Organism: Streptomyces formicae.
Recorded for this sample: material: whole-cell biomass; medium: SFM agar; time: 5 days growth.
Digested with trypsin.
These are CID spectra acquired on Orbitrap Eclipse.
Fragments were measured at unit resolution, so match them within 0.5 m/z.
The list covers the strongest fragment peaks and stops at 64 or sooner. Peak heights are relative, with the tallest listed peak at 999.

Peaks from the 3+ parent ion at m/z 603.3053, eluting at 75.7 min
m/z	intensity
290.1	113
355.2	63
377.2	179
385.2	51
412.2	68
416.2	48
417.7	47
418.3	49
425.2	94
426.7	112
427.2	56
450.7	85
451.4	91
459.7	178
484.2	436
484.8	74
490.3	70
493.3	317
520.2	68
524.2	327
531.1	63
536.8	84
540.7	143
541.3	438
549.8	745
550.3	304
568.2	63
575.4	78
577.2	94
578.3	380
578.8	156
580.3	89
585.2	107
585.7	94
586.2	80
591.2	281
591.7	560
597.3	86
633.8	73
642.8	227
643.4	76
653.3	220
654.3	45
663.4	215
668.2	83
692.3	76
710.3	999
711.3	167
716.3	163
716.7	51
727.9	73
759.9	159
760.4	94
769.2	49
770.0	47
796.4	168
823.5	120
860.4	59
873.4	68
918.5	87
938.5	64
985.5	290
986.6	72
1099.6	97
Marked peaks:
290.1 → y2
377.2 → y3
524.2 → y4
653.3 → y5
710.3 → y6
823.5 → y7
412.2 → y7++
938.5 → y8
520.2 → y9++
418.3 → b1
985.5 → b6
493.3 → b6++
549.8 → b7++
578.3 → b8++
642.8 → b9++
716.3 → b10++
759.9 → b11++
692.3 → y6-H2O
484.2 → b6-H2O++
633.8 → b9-H2O++
597.3 → p-H2O+++
654.3 → y5 iso1
711.3 → y6 iso1
986.6 → b6 iso1
Putative IDs:
  (+304.21)-LSYTTDLGEFSDR (0.99)
Molecular formula: C73[13C]7H123N17[15N]2O28 | Precursor mass error: -1.1 ppm | Matched intensity: 53% | Bond coverage: 9 of 12 | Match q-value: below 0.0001 | Source protein: 3-hydroxybutyryl-CoA dehydrogenase, 3-hydroxyacyl-CoA dehydrogenase (KY5_1386, A0A291Q4K8) | Position in protein: 72-84 | Species: Streptomyces formicae | Precursor neutral mass: 1806.894 Da